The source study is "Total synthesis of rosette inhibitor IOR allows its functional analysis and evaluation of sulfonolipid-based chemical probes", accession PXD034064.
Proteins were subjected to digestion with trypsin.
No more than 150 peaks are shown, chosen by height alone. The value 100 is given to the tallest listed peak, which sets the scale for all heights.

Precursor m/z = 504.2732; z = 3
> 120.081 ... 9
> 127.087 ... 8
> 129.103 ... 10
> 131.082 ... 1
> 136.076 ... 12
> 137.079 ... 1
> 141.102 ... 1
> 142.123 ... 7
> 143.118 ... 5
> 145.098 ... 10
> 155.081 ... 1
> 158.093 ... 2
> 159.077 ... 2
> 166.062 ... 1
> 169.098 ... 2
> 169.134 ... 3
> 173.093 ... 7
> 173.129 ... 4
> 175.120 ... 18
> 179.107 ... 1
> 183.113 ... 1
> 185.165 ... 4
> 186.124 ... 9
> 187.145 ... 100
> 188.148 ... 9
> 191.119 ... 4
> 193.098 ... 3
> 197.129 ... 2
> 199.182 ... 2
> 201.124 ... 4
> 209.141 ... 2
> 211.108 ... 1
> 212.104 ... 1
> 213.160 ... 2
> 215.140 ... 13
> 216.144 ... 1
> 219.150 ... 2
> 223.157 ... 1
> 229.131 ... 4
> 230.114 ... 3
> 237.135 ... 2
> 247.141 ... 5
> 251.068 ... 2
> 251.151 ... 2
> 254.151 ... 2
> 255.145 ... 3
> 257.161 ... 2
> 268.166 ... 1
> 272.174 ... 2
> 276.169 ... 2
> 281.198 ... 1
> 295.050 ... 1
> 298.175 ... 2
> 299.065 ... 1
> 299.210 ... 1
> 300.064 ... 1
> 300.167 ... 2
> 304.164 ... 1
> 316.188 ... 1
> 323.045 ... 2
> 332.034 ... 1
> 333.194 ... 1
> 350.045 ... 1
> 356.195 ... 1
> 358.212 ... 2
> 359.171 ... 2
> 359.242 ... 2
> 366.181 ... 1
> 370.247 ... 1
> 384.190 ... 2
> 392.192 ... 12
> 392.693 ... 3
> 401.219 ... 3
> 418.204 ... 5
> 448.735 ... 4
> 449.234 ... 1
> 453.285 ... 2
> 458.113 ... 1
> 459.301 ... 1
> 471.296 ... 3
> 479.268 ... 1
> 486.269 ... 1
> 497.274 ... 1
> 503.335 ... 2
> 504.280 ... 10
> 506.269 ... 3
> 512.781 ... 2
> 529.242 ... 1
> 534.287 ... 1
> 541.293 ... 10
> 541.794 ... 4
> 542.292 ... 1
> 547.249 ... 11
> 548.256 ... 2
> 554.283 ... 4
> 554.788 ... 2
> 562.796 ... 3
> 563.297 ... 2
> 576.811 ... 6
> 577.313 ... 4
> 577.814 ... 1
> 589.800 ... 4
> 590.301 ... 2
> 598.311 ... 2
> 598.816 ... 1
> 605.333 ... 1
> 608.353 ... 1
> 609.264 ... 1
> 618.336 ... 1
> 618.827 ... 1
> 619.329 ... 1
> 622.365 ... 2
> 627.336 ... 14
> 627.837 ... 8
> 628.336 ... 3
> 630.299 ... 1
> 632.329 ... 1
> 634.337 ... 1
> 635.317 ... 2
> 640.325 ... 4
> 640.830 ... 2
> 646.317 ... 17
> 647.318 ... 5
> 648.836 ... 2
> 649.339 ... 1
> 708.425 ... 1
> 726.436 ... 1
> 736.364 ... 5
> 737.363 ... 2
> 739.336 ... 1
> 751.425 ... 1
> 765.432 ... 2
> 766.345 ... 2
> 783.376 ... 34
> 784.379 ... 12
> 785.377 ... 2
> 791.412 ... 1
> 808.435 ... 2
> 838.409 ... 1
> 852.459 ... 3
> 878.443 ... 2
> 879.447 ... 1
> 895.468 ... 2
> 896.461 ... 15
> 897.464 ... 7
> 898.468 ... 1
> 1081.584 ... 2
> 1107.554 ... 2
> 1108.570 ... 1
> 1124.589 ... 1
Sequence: no reliable match
Observed mass: 1509.798 Da